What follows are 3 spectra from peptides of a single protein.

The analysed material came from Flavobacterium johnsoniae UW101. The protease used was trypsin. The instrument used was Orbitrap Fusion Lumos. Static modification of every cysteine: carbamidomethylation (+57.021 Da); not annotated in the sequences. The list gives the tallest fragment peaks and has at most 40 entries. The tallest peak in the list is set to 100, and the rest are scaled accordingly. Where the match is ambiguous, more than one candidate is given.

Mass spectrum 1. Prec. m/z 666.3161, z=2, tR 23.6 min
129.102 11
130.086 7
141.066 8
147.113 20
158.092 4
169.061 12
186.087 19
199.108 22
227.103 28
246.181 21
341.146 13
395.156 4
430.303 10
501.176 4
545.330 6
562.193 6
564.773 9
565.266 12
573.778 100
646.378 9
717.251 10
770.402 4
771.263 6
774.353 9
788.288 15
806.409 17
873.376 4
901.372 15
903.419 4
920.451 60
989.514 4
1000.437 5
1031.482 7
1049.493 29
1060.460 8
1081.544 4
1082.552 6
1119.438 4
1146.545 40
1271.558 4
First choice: ANPENCTDAIVK - 99%
Fragment matches: 147.113 -> y1 | 246.181 -> y2 | 430.303 -> y4 | 545.330 -> y5 | 646.378 -> y6 | 806.409 -> y7 | 920.451 -> y8 | 1049.493 -> y9 | 1146.545 -> y10 | 573.778 -> y10^2 | 186.087 -> b2 | 129.102 -> y1-18 | 130.086 -> y1-17 | 903.419 -> y8-17 | 1031.482 -> y9-18 | 564.773 -> y10-18^2 | 565.266 -> y10-17^2 | 169.061 -> b2-17 | 395.156 -> b4-17 | 158.092 -> a2 | 199.108 -> internal PE-28 | 227.103 -> internal PE | 341.146 -> internal NPE | 501.176 -> internal PENC | 717.251 -> internal PENCTD

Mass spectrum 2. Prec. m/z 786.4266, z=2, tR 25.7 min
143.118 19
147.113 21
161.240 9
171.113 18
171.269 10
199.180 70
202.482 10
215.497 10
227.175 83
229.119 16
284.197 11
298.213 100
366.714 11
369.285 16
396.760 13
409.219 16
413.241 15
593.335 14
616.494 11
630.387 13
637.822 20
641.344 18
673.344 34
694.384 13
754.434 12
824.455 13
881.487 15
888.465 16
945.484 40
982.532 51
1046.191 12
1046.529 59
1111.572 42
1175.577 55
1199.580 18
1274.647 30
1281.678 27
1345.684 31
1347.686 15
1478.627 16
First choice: ILAVETGGHTSM(+15.99)IVK - 99%
Fragment matches: 147.113 -> y1 | 593.335 -> y5 | 694.384 -> y6 | 888.465 -> y8 | 945.484 -> y9 | 1046.529 -> y10 | 1175.577 -> y11 | 1274.647 -> y12 | 637.822 -> y12^2 | 1345.684 -> y13 | 673.344 -> y13^2 | 227.175 -> b2 | 298.213 -> b3 | 630.387 -> y6-64 | 881.487 -> y9-64 | 982.532 -> y10-64 | 1111.572 -> y11-64 | 1281.678 -> y13-64 | 641.344 -> y13-64^2 | 199.180 -> a2 | 143.118 -> internal AV-28 | 171.113 -> internal AV | 229.119 -> internal VE | 284.197 -> internal LAV | 413.241 -> internal LAVE

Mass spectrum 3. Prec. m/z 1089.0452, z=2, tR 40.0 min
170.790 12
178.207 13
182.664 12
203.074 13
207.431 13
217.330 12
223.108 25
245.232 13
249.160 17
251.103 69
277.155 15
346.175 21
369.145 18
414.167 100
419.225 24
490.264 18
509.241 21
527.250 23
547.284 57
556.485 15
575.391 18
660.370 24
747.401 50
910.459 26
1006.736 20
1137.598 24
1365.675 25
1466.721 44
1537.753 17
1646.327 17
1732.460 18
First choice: SYYILATNNNLYSLGANASK - 99%
Fragment matches: 419.225 -> y4 | 490.264 -> y5 | 547.284 -> y6 | 660.370 -> y7 | 747.401 -> y8 | 910.459 -> y9 | 1137.598 -> y11 | 1365.675 -> y13 | 1466.721 -> y14 | 1537.753 -> y15 | 251.103 -> b2 | 414.167 -> b3 | 527.250 -> b4 | 509.241 -> b4-18 | 223.108 -> a2 | 249.160 -> internal YI-28 | 277.155 -> internal YI

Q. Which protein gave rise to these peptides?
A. Conserved repeat domain protein (Fjoh_3952, A5FCV7).